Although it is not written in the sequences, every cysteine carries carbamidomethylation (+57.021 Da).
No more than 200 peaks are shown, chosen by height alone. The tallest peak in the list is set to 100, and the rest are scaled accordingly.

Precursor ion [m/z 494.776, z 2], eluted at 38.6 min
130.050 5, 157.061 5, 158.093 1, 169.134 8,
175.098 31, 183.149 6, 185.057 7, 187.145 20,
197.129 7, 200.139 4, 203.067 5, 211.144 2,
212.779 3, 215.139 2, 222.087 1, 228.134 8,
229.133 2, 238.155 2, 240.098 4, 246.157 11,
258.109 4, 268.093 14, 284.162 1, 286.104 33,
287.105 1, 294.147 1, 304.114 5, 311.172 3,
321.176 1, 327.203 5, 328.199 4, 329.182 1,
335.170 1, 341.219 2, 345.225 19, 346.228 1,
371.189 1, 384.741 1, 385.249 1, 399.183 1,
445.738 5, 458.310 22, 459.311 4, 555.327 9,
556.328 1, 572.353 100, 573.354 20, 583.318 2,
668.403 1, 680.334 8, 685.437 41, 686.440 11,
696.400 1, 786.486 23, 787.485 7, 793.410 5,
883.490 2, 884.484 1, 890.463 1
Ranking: {"DSTINLVAR": "99%"}
Modified residues: none | Elemental formula: C41H73N13O15 | Intensity explained: 76% | Cleavages seen: 6 of 8 | Protein's organism: Brucella abortus | Neutral mass: 987.537 Da
Ion assignments:
158.093  y1-NH3
185.057  b2-H2O
187.145  int. TI-CO
197.129  int. TI-H2O
200.139  int. IN-CO
203.067  b2
215.139  int. TI
228.134  int. IN
229.133  y2-NH3
246.157  y2
286.104  b3-H2O
287.105  b3-H2O 13C
304.114  b3
311.172  int. TIN-H2O
327.203  int. NLV
328.199  y3-NH3
329.182  int. TIN
341.219  int. INL
345.225  y3
346.228  y3 13C
384.741  y7-H2O 2+
458.310  y4
459.311  y4 13C
555.327  y5-NH3
556.328  y5-NH3 13C
572.353  y5
573.354  y5 13C
685.437  y6
686.440  y6 13C
786.486  y7
787.485  y7 13C

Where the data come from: The sample was sourced from Brucella abortus. Digestion of the proteins employed trypsin. The data come from Q Exactive.